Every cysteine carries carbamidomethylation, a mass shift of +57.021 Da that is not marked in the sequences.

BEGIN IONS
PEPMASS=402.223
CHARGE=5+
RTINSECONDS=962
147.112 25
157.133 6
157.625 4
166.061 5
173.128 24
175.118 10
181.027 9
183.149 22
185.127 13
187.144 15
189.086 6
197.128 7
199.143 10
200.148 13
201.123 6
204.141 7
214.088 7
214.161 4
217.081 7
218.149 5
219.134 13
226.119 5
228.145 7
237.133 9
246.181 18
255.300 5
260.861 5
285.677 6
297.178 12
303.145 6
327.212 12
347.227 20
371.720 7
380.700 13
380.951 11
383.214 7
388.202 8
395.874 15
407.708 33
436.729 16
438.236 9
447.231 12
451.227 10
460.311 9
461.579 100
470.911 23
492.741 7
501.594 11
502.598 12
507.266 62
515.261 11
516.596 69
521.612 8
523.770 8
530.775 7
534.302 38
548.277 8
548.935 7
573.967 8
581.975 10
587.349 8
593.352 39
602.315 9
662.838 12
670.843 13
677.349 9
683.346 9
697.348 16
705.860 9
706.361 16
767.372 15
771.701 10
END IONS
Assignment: RAVSREDSQRPGAHLTVK
Confidence: 99%
Explained intensity: 32%; Backbone bonds with an ion: 13 of 17; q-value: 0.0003; Protein: Heterogeneous nuclear ribonucleoprotein A1 (Hnrnpa1, P49312); Protein positions: 88-105; Taxon: Mus musculus
Peaks accounted for:
516.596 → b(14)+++
407.708 → b(7)++
147.112 → y(1)+
470.911 → b(13)+++
347.227 → y(3)+
246.181 → y(2)+
697.348 → b(13)-NH3++
706.361 → b(13)++ 13C
395.874 → b(10)+++
200.148 → a(2)+
447.231 → b(12)+++
327.212 → b(3)+
515.261 → b(9)++
451.227 → b(8)++
705.860 → b(13)++
460.311 → y(4)+
228.145 → b(2)+
285.677 → b(5)++
226.119 → int(PGA)

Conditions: Origin (species): Mus musculus. Enzyme: trypsin. Acquired on Q Exactive.